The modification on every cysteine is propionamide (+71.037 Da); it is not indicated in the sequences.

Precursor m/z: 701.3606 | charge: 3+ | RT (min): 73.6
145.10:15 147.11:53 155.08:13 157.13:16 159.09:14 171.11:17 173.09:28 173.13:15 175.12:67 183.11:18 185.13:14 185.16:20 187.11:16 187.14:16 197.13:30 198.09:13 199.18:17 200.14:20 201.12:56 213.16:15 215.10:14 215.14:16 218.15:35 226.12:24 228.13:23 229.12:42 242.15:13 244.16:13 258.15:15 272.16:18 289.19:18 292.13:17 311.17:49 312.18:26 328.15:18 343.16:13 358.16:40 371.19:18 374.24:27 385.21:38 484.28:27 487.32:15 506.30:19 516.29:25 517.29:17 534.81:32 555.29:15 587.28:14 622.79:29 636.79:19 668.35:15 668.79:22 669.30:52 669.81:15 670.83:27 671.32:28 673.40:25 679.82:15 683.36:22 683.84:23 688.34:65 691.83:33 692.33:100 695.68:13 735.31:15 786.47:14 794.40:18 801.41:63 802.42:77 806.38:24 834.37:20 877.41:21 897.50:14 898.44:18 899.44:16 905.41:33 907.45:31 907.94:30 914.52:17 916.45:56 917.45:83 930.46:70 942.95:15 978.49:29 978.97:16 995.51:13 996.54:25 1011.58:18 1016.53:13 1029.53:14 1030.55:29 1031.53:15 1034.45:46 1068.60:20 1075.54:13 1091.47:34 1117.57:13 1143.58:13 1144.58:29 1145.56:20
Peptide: NEGRDYVAEGPQILRDAAK
Estimated confidence: 99%
Modifications: none | Calculated mass: 2101.0552 Da | Mass error: +2.3 ppm | Matched intensity: 26% | Bond coverage: 11 of 18 | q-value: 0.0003 | Measured neutral mass: 2101.060 Da | Residues whose order the peaks leave open: N1-Y6, L14-D16
Identified fragments: 145.10 y3²⁺ | 147.11 y1 | 200.14 y2-H2O | 201.12 y2-NH3 | 218.15 y2 | 272.16 y3-NH3 | 289.19 y3 | 506.30 y9²⁺ | 534.81 y10²⁺ | 673.40 y6 | 695.68 prec-NH3³⁺ | 735.31 b6 | 786.47 y7 | 806.38 a7 | 834.37 b7 | 877.41 a8 | 897.50 y8-NH3 | 898.44 b16-H2O²⁺ | 905.41 b8 | 907.45 b16²⁺ | 914.52 y8 | 942.95 b17²⁺ | 978.49 b18²⁺ | 1011.58 y9 | 1034.45 b9 | 1068.60 y10 | 1091.47 b10

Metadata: Viral lysates: SDS lysis, SDS-PAGE and in-gel trypsin digestion, 60 min gradient. Cells: SDS lysis, bead beating and sonication, S-Trap in-solution trypsin digestion, 120 min gradient. Nano-LC-MS/MS on Q Exactive Plus or HF, positive mode, data-dependent HCD. Experimental condition: method: Q Exactive HF. Digestion enzyme: trypsin. Fragmented by HCD.